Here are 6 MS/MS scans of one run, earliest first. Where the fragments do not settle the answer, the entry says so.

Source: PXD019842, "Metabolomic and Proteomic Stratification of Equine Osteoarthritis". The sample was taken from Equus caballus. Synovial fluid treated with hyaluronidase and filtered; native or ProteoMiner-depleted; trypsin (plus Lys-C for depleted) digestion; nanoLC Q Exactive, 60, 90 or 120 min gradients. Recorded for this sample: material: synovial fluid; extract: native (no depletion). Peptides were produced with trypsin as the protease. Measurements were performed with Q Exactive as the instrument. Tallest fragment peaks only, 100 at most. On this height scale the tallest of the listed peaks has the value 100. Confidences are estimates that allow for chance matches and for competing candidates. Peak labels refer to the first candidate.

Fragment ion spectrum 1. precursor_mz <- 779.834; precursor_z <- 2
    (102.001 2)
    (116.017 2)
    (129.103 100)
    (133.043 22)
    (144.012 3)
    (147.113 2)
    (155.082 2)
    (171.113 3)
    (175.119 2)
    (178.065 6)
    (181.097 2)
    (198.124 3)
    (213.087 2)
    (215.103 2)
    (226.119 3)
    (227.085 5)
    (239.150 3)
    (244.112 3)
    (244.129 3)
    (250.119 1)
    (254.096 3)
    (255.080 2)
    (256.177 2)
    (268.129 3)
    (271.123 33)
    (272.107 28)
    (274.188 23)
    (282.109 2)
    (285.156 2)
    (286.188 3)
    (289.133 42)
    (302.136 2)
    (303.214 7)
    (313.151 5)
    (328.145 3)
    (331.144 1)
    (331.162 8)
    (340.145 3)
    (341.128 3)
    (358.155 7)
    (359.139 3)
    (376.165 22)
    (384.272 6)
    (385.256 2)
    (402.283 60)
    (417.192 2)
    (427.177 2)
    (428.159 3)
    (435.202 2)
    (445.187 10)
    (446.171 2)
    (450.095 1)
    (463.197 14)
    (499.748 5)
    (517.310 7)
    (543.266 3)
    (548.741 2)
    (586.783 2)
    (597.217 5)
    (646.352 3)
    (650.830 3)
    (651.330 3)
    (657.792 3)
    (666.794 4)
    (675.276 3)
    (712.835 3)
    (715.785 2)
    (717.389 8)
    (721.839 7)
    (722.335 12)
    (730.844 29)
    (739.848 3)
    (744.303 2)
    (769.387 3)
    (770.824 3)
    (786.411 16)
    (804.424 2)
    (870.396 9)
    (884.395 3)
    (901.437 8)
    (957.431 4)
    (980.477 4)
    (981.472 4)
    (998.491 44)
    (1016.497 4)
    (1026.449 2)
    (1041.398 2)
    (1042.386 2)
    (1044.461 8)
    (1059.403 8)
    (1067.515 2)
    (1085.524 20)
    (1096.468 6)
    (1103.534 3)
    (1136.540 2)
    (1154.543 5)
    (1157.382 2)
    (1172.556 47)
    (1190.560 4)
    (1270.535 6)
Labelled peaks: 147.113 is y1, 303.214 is y2, 402.283 is y3, 517.310 is y4, 646.352 is y5, 717.389 is y6, 884.395 is y7, 1096.468 is y9, 548.741 is y9²⁺, 1270.535 is y11, 289.133 is b2, 376.165 is b3, 463.197 is b4, 675.276 is b6, 1157.382 is b10, 129.103 is y1-H2O, 286.188 is y2-NH3, 384.272 is y3-H2O, 385.256 is y3-NH3, 786.411 is y7-H3PO4, 901.437 is y8-H3PO4, 998.491 is y9-H3PO4, 499.748 is y9-H3PO4²⁺, 1085.524 is y10-H3PO4, 543.266 is y10-H3PO4²⁺, 1172.556 is y11-H3PO4, 586.783 is y11-H3PO4²⁺, 650.830 is y12-H3PO4²⁺, 271.123 is b2-H2O, 272.107 is b2-NH3, 358.155 is b3-H2O, 359.139 is b3-NH3, 445.187 is b4-H2O, 446.171 is b4-NH3, 744.303 is b7-H3PO4, 1059.403 is b10-H3PO4, 657.792 is b12-H3PO4²⁺, 133.043 is a1, 435.202 is a4, 730.844 is p-H3PO4²⁺, 770.824 is p-H2O²⁺, 213.087 is int PD, 215.103 is int DV, 256.177 is int VR, 651.330 is y12-H3PO4²⁺ M+1
Match: C(+57.02)KSSPDS(+79.97)AEDVRK
How sure: confident
Elemental formula: C58H100N19O27PS; Intensity explained: 75%; Backbone bonds with an ion: 10 of 12; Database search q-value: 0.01; Protein: Alpha-2-HS-glycoprotein (AHSG, A0A5F5Q0V8); Position in protein: 131-143; Order not fixed by the main ion series: C1-K2, P5-D6

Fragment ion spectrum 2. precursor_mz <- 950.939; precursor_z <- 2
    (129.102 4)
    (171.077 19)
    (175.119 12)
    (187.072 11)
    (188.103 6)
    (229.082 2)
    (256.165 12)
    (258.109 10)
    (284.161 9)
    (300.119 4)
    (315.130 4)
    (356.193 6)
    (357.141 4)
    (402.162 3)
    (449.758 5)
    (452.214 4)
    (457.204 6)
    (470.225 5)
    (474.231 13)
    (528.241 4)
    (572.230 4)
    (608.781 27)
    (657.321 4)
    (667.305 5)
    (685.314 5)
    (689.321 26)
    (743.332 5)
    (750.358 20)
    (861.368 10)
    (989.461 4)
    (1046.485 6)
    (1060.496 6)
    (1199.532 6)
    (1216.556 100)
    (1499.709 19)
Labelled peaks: 175.119 is y1, 474.231 is y4, 689.321 is y7, 861.368 is y9, 989.461 is y10, 1046.485 is y11, 1216.556 is y13, 608.781 is y13²⁺, 1499.709 is y16, 750.358 is y16²⁺, 187.072 is b2, 258.109 is b3, 315.130 is b4, 402.162 is b5, 572.230 is b7, 685.314 is b8, 457.204 is y4-NH3, 528.241 is y5-NH3, 1199.532 is y13-NH3, 667.305 is b8-H2O, 657.321 is a8, 171.077 is int P(+15.99)G, 284.161 is int P(+15.99)GI, 300.119 is int P(+15.99)GE, 356.193 is int P(+15.99)GGK
Match: GEAGSP(+15.99)GIP(+15.99)GGKGDSGAP(+15.99)GER
How sure: leaning

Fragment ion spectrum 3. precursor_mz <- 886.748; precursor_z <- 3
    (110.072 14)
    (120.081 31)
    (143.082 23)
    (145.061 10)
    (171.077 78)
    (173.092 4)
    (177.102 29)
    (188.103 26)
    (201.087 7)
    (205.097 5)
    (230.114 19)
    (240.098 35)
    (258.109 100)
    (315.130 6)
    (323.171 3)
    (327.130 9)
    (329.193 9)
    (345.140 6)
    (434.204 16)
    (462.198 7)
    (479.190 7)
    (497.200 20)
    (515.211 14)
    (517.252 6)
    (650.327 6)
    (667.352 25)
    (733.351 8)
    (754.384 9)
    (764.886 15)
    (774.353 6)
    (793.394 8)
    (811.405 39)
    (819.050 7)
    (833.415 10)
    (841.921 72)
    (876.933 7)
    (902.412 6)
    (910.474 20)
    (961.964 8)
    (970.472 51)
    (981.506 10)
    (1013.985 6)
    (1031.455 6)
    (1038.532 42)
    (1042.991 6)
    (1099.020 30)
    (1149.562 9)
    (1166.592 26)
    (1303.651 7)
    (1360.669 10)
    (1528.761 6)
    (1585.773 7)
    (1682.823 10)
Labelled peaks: 329.193 is y3, 667.352 is y7, 754.384 is y8, 811.405 is y9, 910.474 is y10, 981.506 is y11, 1038.532 is y12, 1166.592 is y13, 1303.651 is y14, 1360.669 is y15, 1528.761 is y17, 764.886 is y17²⁺, 1585.773 is y18, 793.394 is y18²⁺, 1682.823 is y19, 841.921 is y19²⁺, 970.472 is y22²⁺, 1013.985 is y23²⁺, 1099.020 is y25²⁺, 205.097 is b2, 462.198 is b5, 650.327 is y7-NH3, 1149.562 is y13-NH3, 833.415 is y19-NH3²⁺, 961.964 is y22-NH3²⁺, 177.102 is a2, 434.204 is a5, 143.082 is int P(+15.99)G-CO, 145.061 is int GS, 171.077 is int P(+15.99)G, 173.092 is int SP(+15.99)-CO, 201.087 is int SP(+15.99), 240.098 is int P(+15.99)GS-H2O, 258.109 is int P(+15.99)GS, 315.130 is int GSP(+15.99)G, 323.171 is int PGPA, 345.140 is int SP(+15.99)GS, 515.211 is int P(+15.99)GSP(+15.99)GS, 517.252 is int PGPAGH, 110.072 is imm H, 120.081 is imm F
Match: GFP(+15.99)GSP(+15.99)GSP(+15.99)GSPGPAGHQGAVGSP(+15.99)GPAGPR
How sure: leaning

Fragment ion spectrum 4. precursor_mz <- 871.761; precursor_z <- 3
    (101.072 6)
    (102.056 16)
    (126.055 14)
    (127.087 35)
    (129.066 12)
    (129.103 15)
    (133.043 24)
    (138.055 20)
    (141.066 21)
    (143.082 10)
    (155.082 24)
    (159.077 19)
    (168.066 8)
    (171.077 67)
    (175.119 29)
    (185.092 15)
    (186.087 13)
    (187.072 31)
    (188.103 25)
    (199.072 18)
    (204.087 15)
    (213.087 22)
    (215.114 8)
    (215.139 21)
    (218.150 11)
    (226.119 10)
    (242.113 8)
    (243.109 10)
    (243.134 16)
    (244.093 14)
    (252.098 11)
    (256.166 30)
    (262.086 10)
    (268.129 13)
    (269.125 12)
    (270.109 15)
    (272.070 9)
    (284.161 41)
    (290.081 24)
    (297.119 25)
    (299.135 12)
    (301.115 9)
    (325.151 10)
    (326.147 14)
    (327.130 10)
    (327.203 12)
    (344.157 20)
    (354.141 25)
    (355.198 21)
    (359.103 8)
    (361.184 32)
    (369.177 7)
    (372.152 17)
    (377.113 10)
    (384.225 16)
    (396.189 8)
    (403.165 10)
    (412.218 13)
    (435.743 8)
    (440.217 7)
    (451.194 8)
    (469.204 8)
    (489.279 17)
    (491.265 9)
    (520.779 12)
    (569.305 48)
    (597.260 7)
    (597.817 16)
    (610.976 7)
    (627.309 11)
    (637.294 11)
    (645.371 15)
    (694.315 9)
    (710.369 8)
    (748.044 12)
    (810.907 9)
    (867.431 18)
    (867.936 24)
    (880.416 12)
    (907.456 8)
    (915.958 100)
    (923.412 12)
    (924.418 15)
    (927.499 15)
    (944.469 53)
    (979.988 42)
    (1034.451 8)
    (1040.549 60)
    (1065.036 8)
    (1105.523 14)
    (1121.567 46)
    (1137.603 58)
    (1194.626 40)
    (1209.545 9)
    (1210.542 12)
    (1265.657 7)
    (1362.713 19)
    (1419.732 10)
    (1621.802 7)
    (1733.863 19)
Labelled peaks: 175.119 is y1, 361.184 is y3, 489.279 is y4, 645.371 is y6, 435.743 is y8²⁺, 927.499 is y9, 1040.549 is y10, 520.779 is y10²⁺, 1137.603 is y11, 569.305 is y11²⁺, 1194.626 is y12, 597.817 is y12²⁺, 1265.657 is y13, 1362.713 is y14, 1419.732 is y15, 710.369 is y15²⁺, 810.907 is y18²⁺, 1733.863 is y19, 867.431 is y19²⁺, 915.958 is y20²⁺, 944.469 is y21²⁺, 979.988 is y22²⁺, 1065.036 is y24²⁺, 1121.567 is y25²⁺, 187.072 is b2, 244.093 is b3, 301.115 is b4, 372.152 is b5, 880.416 is b11, 344.157 is y3-NH3, 354.141 is b5-H2O, 637.294 is b8-H2O, 159.077 is a2, 127.087 is int GP-CO, 129.066 is int GA, 143.082 is int P(+15.99)G-CO, 155.082 is int GP, 171.077 is int P(+15.99)G, 185.092 is int AP(+15.99), 186.087 is int QG, 226.119 is int PQ, 242.113 is int GAP(+15.99), 268.129 is int GPP(+15.99), 284.161 is int P(+15.99)GI, 299.135 is int GGAP(+15.99), 325.151 is int GPP(+15.99)G, 355.198 is int AP(+15.99)GI, 396.189 is int P(+15.99)GPQ, 412.218 is int P(+15.99)GIAG, 469.204 is int PP(+15.99)GGSG, 101.072 is imm Q, 102.056 is imm E, 867.936 is y19²⁺ M+1
Match: GEGGAP(+15.99)GIAGPP(+15.99)GGSGPAGPP(+15.99)GPQGVKGER
How sure: leaning

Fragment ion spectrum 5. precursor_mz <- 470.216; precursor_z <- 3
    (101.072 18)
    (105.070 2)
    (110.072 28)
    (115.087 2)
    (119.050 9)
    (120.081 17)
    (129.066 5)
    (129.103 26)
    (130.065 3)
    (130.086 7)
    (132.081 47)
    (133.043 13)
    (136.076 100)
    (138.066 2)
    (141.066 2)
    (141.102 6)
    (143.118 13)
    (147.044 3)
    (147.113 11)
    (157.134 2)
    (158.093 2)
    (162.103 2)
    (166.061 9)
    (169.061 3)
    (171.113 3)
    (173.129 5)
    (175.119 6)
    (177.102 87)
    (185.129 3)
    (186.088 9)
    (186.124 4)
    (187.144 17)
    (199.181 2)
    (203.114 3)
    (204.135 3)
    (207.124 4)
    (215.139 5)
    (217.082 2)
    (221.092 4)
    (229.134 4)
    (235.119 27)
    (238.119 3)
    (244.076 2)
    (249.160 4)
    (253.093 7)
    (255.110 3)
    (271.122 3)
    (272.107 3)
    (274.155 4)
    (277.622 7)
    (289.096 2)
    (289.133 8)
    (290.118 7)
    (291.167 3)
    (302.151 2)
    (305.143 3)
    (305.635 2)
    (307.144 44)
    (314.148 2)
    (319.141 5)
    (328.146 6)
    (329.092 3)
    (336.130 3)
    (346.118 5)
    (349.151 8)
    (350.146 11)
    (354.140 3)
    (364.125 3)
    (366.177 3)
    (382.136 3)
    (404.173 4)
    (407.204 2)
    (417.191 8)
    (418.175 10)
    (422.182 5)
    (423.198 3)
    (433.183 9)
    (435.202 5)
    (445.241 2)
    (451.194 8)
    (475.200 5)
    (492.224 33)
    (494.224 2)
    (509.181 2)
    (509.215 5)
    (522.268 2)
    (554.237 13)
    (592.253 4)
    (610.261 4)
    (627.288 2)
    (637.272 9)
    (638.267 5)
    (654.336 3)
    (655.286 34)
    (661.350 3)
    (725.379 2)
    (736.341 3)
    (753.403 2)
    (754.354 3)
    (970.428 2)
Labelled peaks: 147.113 is y1, 307.144 is y2, 435.202 is y3, 492.224 is y4, 970.428 is y8, 302.151 is b2, 554.237 is b4, 277.622 is b4²⁺, 655.286 is b5, 328.146 is b5²⁺, 754.354 is b6, 129.103 is y1-H2O, 130.086 is y1-NH3, 289.133 is y2-H2O, 290.118 is y2-NH3, 417.191 is y3-H2O, 418.175 is y3-NH3, 475.200 is y4-NH3, 638.267 is y5-NH3, 637.272 is b5-H2O, 319.141 is b5-H2O²⁺, 736.341 is b6-H2O, 177.102 is a1, 274.155 is a2, 627.288 is a5, 158.093 is int GQ-CO, 186.088 is int GQ, 207.124 is int PH-CO, 217.082 is int DT, 221.092 is int YG, 235.119 is int PH, 253.093 is int HD, 289.096 is int QC(+57.02), 336.130 is int HDT-H2O, 346.118 is int GQC(+57.02), 349.151 is int YGQ, 350.146 is int PHD, 354.140 is int HDT, 451.194 is int PHDT, 509.181 is int YGQC(+57.02), 101.072 is imm Q, 110.072 is imm H, 120.081 is imm F, 133.043 is imm C(cam), 136.076 is imm Y
Match: (+57.02)-FPHDTVYGQC(+57.02)K
How sure: leaning
Alternatives: FPH(+57.02)DTVYGQC(+57.02)K - doubtful
The fragments leave the site open.

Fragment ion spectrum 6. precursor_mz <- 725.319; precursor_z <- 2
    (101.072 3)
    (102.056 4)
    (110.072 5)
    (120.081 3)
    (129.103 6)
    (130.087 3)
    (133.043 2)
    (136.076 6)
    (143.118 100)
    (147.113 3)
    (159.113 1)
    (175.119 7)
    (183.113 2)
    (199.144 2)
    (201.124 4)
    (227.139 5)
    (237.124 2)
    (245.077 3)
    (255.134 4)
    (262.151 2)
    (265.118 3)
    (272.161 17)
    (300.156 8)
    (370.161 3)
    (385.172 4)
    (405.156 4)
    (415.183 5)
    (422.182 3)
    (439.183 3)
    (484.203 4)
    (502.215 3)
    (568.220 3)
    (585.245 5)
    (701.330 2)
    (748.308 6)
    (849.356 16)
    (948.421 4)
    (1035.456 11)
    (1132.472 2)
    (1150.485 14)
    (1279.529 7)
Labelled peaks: 175.119 is y1, 262.151 is y2, 422.182 is y3, 585.245 is y4, 748.308 is y5, 849.356 is y6, 948.421 is y7, 1035.456 is y8, 1150.485 is y9, 1279.529 is y10, 300.156 is b2, 415.183 is b3, 502.215 is b4, 405.156 is y3-NH3, 568.220 is y4-NH3, 1132.472 is y9-H2O, 484.203 is b4-H2O, 143.118 is a1, 272.161 is a2, 183.113 is int VT-H2O, 201.124 is int VT, 237.124 is int TY-CO, 245.077 is int ED, 265.118 is int TY, 102.056 is imm E, 133.043 is imm C(cam), 136.076 is imm Y
Match: (+57.02)-LEDSVTYYC(+57.02)SR
How sure: fairly confident
Elemental formula: C61H92N16O23S; Intensity explained: 84%; Backbone bonds with an ion: 10 of 10; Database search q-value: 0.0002; Protein: Complement factor B (CFB, A0A3Q2IDD2); Position in protein: 183-193; Order not fixed by the main ion series: none